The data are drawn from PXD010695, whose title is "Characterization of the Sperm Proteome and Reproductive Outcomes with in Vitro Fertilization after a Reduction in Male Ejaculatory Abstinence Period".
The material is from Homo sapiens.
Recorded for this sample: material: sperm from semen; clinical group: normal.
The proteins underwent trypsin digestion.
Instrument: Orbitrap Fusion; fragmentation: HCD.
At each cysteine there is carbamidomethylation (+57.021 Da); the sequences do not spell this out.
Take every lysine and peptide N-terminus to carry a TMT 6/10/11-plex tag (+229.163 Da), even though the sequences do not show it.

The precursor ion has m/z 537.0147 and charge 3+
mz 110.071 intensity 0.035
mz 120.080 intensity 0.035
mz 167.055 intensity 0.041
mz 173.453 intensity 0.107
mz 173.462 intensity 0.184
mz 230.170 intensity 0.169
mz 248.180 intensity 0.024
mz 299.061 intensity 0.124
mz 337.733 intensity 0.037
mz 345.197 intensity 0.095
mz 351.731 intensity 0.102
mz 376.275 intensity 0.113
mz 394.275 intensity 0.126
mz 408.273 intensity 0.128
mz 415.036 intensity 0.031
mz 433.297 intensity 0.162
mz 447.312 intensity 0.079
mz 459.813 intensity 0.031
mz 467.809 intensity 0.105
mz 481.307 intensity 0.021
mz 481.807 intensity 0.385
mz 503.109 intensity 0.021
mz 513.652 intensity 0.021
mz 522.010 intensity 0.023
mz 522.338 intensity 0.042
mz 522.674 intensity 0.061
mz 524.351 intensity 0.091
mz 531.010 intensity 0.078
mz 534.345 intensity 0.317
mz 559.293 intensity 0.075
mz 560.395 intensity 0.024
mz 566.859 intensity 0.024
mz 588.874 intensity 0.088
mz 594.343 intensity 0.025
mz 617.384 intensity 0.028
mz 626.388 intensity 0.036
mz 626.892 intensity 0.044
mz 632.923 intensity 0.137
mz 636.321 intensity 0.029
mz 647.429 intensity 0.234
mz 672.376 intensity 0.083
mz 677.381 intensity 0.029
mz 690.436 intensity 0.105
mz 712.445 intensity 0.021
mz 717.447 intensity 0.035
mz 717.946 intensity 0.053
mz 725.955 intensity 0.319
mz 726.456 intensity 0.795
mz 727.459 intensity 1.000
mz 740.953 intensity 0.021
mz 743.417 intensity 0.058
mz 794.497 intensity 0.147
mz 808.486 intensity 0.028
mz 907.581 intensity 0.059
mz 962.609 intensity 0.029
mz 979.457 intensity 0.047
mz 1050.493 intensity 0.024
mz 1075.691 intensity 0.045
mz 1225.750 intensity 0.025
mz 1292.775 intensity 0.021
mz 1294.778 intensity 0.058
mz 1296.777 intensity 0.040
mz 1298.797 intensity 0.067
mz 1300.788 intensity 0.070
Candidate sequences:
#1 DKLFLTGK: 99%
Modified residues: only the fixed ones | Molecular formula: C67[13C]12H132N13[15N]3O18 | Calculated monoisotopic mass: 1608.0219 Da | Mass error: +0.2 ppm | Backbone bonds with an ion: 7 of 7 | Taxon: Homo sapiens | Neutral mass: 1608.022 Da | Stretches of unproven order: none
Labelled peaks: 376.275 [y1 +K], 433.297 [y2 +G], 534.345 [y3 +T], 647.429 [y4 +L], 794.497 [y5 +F], 907.581 [y6 +L], 632.923 [y7^2+ +K], 345.197 [b1 +D], 351.731 [b2^2+ +K], 408.273 [b3^2+ +L], 962.609 [b4 +F], 481.807 [b4^2+], 1075.691 [b5 +L], 588.874 [b6^2+ +T], 617.384 [b7^2+ +G], 531.010 [prec-H2O^3+], 120.080 [imm F], 230.170 [tag ion]